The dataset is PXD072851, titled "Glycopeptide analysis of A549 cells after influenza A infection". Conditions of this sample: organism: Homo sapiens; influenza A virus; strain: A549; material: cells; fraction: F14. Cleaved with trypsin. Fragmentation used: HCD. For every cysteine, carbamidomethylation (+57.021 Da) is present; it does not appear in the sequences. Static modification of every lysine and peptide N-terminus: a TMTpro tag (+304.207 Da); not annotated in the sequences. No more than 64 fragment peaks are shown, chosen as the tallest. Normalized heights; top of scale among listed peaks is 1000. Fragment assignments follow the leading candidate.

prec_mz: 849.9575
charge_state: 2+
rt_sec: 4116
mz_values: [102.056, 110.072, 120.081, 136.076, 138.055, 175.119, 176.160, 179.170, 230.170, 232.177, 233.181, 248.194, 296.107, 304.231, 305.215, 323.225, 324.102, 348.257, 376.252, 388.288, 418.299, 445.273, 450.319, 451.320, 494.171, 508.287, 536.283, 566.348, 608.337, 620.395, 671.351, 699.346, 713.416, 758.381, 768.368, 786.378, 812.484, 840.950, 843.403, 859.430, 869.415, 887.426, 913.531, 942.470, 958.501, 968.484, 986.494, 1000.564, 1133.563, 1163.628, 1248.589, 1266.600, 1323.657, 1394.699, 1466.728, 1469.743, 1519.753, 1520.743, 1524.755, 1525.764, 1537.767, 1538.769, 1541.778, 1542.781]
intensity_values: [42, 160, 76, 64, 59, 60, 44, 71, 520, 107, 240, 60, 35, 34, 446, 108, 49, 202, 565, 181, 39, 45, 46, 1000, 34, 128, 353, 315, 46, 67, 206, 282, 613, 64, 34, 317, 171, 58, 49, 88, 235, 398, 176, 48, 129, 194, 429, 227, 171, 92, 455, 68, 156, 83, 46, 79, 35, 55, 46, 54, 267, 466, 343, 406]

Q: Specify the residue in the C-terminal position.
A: That is lysine (K).

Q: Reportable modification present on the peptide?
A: Nope.

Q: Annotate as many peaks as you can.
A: 451.320: y1, 566.348: y2, 713.416: y3, 812.484: y4, 913.531: y5, 1000.564: y6, 1163.628: y7, 1323.657: y8, 376.252: b1, 536.283: b2, 699.346: b3, 786.378: b4, 887.426: b5, 986.494: b6, 1133.563: b7, 1248.589: b8, 768.368: b4-H2O, 869.415: b5-H2O, 968.484: b6-H2O, 348.257: a1, 508.287: a2, 671.351: a3, 758.381: a4, 859.430: a5, 958.501: a6, 840.950: precursor-H2O^2, 296.107: int. CY-CO, 324.102: int. CY, 120.081: imm(F), 136.076: imm(Y), 305.215: whole tag

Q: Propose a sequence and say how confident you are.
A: ACYSTVFDK (prob. 0.99)

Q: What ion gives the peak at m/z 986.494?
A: m/z 986.494 is assigned as b6, that is, the first 6 residues (ACYSTV), charge 1+.

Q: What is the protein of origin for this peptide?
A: Albumin (ALB, P02769, Bos taurus), residues 391 to 399.

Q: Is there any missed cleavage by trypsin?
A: No site was missed.

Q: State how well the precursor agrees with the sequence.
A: By calculation the m/z is 849.9545, which means an error of +3.6 ppm.